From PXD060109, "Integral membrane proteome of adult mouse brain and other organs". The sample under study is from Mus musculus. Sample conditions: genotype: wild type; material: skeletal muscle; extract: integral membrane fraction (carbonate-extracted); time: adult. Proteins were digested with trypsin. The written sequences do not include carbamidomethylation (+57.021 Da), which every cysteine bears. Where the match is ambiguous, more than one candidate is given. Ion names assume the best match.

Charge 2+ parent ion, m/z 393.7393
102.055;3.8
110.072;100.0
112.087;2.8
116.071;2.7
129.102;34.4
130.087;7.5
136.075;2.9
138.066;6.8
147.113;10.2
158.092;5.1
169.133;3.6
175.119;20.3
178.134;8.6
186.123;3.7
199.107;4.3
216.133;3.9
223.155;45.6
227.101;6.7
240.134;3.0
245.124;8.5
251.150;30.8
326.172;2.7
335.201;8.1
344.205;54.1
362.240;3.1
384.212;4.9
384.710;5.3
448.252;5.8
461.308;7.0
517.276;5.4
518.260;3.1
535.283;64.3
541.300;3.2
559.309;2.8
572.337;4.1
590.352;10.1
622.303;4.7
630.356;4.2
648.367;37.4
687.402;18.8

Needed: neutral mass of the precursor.
Computed: 785.464 Da. Method: (m/z − 1.00728) × 2.

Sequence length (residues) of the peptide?
7 residues long.

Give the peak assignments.
- immonium E, 102.055
- y1-H2O, 129.102
- y1-NH3, 130.087
- y1, 147.113
- a2, 169.133
- b3, 326.172
- y6-H2O++, 335.201
- y6++, 344.205
- y3, 362.240
- y4, 461.308
- internal PEVSK, 541.300
- y5-H2O, 572.337
- y5, 590.352
- y6, 687.402

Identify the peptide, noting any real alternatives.
VPEVSKK (confidence 99%)

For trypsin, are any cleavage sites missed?
The missed-cleavage count is 1, with no cut after K6.

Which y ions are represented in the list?
y1, y3, y4, y5 and y6.

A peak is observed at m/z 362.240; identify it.
m/z 362.240, ion y3, the last 3 residues (SKK), charge 1+.

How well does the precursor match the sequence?
By calculation the m/z is 393.7396, which means an error of -0.8 ppm.